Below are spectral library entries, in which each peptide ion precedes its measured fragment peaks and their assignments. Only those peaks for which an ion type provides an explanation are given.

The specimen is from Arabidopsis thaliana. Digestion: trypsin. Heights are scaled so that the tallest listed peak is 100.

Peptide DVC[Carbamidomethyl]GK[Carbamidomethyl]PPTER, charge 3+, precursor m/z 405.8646
158.092 2 y1-NH3
175.119 17 y1
187.107 90 a2
215.102 8 b2
300.161 12 y5(2+)
392.718 5 y6(2+)
403.173 3 internal C[Carbamidomethyl]GK[Carbamidomethyl]
421.228 5 y7(2+)
492.239 4 y8-H2O(2+)
492.735 5 y8-NH3(2+)
501.244 24 y8(2+)
502.257 27 y4
581.304 4 y5-H2O
582.289 6 y5-NH3
599.313 100 y5
Reliability: 90%